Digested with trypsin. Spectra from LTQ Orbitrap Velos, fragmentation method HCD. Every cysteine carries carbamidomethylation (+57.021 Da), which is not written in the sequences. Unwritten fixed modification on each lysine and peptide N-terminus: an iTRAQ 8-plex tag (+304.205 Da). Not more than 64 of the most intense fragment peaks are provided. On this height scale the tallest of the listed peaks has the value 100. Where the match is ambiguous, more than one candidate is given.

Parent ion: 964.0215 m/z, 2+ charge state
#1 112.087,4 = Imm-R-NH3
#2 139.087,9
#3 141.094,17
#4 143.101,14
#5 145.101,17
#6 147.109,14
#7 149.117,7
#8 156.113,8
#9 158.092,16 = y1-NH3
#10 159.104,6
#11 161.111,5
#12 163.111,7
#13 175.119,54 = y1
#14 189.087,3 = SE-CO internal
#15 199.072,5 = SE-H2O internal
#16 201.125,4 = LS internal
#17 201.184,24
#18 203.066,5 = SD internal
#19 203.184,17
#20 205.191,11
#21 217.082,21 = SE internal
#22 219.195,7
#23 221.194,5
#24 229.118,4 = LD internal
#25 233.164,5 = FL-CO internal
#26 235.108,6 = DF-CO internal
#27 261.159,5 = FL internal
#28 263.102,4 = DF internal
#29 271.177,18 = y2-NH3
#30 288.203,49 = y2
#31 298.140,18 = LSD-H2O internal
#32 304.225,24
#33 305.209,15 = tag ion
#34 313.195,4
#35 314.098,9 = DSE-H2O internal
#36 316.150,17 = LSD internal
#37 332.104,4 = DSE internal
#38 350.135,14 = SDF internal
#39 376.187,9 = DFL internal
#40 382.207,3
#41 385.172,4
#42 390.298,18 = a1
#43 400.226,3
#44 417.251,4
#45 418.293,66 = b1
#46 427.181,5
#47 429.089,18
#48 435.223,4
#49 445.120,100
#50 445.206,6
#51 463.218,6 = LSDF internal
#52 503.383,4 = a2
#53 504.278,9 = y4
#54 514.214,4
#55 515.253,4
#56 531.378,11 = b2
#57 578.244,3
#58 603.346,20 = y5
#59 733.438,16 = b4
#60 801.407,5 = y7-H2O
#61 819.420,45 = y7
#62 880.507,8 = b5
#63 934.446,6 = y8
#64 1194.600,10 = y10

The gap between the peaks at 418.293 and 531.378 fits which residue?
Observed 113.085, residue mass 113.084, matched to leucine or isoleucine (L/I).

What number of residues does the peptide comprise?
Peptide length = 14 residues.

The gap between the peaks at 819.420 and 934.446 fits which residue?
The gap is 115.026, which matches aspartate (D), residue mass 115.027.

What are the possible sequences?
LLSDFLDSEVSELR (confidence 99%)

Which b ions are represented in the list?
b1, b2, b4 and b5.

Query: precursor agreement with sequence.
Calculated m/z: 964.0199; error: +1.6 ppm.